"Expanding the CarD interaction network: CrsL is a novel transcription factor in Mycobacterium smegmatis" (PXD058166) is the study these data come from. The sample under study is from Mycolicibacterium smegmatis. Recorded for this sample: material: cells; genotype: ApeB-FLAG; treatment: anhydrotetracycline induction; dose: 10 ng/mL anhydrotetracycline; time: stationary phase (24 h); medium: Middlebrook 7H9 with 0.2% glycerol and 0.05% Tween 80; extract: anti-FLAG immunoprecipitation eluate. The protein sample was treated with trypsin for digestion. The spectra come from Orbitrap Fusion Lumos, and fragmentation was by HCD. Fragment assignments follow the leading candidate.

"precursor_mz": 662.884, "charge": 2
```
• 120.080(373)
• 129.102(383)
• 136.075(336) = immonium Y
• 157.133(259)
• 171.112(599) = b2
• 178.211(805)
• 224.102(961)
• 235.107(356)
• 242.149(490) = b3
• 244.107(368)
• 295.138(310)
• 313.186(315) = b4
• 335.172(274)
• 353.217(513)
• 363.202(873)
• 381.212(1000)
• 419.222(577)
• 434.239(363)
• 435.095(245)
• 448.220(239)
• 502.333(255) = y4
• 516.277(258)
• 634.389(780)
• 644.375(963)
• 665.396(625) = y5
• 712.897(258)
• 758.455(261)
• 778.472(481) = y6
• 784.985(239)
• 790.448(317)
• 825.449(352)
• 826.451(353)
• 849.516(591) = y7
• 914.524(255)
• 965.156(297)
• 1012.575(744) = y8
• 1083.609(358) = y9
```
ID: VAAAYALYLTLR, almost certain
Modifications: none
Theoretical neutral mass: 1323.7551 Da
Matched intensity: 28%
Backbone bonds with an ion: 7 of 11
Protein: Phosphoesterase PA-phosphatase related protein (MSMEI_0618, I7G3N2)
Protein's organism: Mycolicibacterium smegmatis
Stretches of unproven order: V1-A2, L9-R12